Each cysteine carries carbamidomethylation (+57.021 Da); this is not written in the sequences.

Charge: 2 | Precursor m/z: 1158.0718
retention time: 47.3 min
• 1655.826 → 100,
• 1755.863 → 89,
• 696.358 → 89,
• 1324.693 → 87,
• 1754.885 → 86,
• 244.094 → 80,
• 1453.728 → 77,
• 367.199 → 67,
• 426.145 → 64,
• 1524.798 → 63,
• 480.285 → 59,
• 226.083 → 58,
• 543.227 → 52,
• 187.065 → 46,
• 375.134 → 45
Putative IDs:
* ENMSVVMAESSIDLLSELGYK | 0.90
Elemental formula: C99H163N23O36S2; Precursor error: +9.4 ppm; Bond coverage: 10 of 20; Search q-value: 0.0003; Residues the ladder does not order: E1-N2, S4-V5, S10-L15, S16-E17, G19-K21
Peak labels:
b(2)-H2O 226.083
b(2) 244.094
y(3) 367.199
b(3) 375.134
y(4) 480.285
b(5)-H2O 543.227
y(6) 696.358
y(12) 1324.693
y(13) 1453.728
y(14) 1524.798
y(15) 1655.826
y(16) 1754.885

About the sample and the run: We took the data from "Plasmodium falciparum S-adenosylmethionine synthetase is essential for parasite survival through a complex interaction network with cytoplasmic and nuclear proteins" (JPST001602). Protease: trypsin. Fragmentation was done with HCD.